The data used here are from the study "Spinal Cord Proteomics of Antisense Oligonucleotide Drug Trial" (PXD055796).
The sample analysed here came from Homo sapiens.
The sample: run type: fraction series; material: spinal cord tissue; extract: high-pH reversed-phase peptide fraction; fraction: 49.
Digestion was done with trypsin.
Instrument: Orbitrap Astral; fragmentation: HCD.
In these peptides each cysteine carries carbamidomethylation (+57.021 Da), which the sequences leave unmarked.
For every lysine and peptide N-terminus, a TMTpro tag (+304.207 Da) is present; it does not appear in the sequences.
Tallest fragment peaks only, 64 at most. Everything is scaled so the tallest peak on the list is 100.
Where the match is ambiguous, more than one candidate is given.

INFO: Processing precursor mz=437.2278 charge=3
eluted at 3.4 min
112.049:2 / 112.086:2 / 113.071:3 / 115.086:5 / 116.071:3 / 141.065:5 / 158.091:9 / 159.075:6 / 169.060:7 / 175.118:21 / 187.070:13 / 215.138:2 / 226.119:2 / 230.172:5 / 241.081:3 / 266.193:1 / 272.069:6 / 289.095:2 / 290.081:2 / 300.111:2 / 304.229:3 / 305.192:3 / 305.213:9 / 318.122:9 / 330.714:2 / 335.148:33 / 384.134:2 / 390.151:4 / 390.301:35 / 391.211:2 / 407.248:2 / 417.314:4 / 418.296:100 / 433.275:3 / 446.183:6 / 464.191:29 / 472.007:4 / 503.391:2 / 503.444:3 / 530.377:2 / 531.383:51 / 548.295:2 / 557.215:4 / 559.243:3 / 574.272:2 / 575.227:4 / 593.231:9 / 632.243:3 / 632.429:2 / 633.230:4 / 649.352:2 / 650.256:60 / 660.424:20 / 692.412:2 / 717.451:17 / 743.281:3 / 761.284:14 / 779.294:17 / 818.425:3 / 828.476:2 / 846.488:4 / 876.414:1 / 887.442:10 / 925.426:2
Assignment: LLEGEECR
Est. probability: 99%
Calculated mass: 1308.6668 Da | Matched intensity: 83% | Cleavages seen: 7 of 7 | Stretches of unproven order: none
Peak labels:
112.049:2 ? / 112.086:2 imm R-NH3 / 113.071:3 ? / 115.086:5 ? / 116.071:3 ? / 141.065:5 ? / 158.091:9 y1-NH3 / 159.075:6 internal EG-CO / 169.060:7 internal EG-H2O / 175.118:21 y1 / 187.070:13 internal EG / 215.138:2 ? / 226.119:2 ? / 230.172:5 ? / 241.081:3 ? / 266.193:1 ? / 272.069:6 internal EC-H2O / 289.095:2 ? / 290.081:2 internal EC / 300.111:2 ? / 304.229:3 ? / 305.192:3 ? / 305.213:9 cleaved tag / 318.122:9 y2-NH3 / 330.714:2 ? / 335.148:33 y2 / 384.134:2 ? / 390.151:4 y6^2+ / 390.301:35 a1 / 391.211:2 ? / 407.248:2 ? / 417.314:4 ? / 418.296:100 b1 / 433.275:3 ? / 446.183:6 y3-H2O / 464.191:29 y3 / 472.007:4 ? / 503.391:2 a2 / 503.444:3 ? / 530.377:2 ? / 531.383:51 b2 / 548.295:2 ? / 557.215:4 ? / 559.243:3 ? / 574.272:2 ? / 575.227:4 y4-H2O / 593.231:9 y4 / 632.243:3 y5-H2O / 632.429:2 a3 / 633.230:4 y5-NH3 / 649.352:2 ? / 650.256:60 y5 / 660.424:20 b3 / 692.412:2 ? / 717.451:17 b4 / 743.281:3 ? / 761.284:14 y6-H2O / 779.294:17 y6 / 818.425:3 ? / 828.476:2 b5-H2O / 846.488:4 b5 / 876.414:1 ? / 887.442:10 ? / 925.426:2 ?